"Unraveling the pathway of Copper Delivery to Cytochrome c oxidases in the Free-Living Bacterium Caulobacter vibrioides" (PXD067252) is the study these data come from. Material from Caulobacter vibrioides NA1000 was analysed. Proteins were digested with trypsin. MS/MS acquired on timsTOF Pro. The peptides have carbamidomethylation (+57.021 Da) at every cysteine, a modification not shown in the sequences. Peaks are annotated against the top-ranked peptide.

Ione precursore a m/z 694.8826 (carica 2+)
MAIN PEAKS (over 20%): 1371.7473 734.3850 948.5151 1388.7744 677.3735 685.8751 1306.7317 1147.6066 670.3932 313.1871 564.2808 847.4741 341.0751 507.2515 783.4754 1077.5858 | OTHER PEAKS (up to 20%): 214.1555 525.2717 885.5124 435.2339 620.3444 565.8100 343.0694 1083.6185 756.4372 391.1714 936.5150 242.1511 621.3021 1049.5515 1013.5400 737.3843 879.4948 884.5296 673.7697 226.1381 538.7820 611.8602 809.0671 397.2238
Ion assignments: y3 +M[Oxidation]LR at 435.23; y4 +E at 564.28; y5 +I at 677.37; y6 +G at 734.39; y7 +L at 847.47; y8 +T at 948.52; y9(2+) +Q at 538.78; y10 +A at 1147.61; b2 +QL at 242.15; b3 +A at 313.19; y7-64 at 783.48; y10-64 at 1083.62; b5-17 at 525.27; b9-18 at 936.52; a2 at 214.16; parent-18(2+) at 685.88
Proposed sequence: QLAQTLGIEM[Oxidation]LR
Confidence in the match: confident
Other possibilities: none close
PTMs: oxidation on M10; Molecular formula: C59H105N17O19S; Intensity explained: 51%; Species: Caulobacter vibrioides; Observed mass: 1387.751 Da; Order taken from the database: Q1-L2, M10-R12